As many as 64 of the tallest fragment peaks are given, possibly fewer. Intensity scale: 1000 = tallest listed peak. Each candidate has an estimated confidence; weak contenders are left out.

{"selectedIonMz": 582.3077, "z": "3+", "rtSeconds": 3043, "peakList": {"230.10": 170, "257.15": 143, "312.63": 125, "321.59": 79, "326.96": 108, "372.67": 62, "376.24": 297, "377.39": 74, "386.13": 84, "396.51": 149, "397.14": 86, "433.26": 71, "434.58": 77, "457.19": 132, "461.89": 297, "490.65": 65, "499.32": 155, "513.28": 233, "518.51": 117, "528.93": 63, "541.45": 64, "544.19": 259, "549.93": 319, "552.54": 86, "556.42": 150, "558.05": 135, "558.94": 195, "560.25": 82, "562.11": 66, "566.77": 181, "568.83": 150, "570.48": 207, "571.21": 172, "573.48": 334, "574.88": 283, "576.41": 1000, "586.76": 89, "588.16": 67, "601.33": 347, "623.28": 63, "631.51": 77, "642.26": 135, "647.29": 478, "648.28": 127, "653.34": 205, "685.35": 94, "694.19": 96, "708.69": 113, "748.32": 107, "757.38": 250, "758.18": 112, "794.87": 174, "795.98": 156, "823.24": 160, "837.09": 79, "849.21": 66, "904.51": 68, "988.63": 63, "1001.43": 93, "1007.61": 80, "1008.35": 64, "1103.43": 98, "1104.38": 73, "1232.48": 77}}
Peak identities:
376.24: y1+ +K[+229.1629]
513.28: y2+ +H
257.15: y2++
642.26: y3+ +E
321.59: y3++
757.38: y4+ +D
904.51: y5+ +F
1001.43: y6+ +P
549.93: y7++ +P
708.69: y10++ +TGC[+57.0215]
647.29: b4+
372.67: b5++ +P
988.63: b7+ +PF
1103.43: b8+ +D
552.54: b8++
1232.48: b9+ +E
685.35: b10++ +H
576.41: p-H2O+++
377.39: y1+ isotope
648.28: b4+ isotope
1104.38: b8+ isotope
Call: [+229.1629]-VTGC[+57.0215]PPFDEHK[+229.1629]
Match probability: 99%
Could also be: none in contention
Modifications: a TMT 6/10/11-plex tag on the N-terminus, carbamidomethylation on C4 and a TMT 6/10/11-plex tag on K11 | Formula: C72[13C]8H123N17[15N]2O22S | Calculated mass: 1743.9020 Da | Matched intensity: 40% | Backbone bonds with an ion: 8 of 10 | Observed mass: 1743.901 Da | Stretches of unproven order: T2-C4

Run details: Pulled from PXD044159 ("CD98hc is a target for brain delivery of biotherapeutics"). Species: Homo sapiens. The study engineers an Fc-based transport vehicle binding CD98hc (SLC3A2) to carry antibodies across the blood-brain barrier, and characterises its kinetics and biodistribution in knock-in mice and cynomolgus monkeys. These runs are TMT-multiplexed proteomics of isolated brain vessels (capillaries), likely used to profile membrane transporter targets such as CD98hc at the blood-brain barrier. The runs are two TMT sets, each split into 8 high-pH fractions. The digestion used trypsin. Spectra were acquired by CID fragmentation; the instrument was Orbitrap Fusion. Low-resolution MS/MS; allow 0.5 m/z on fragment masses.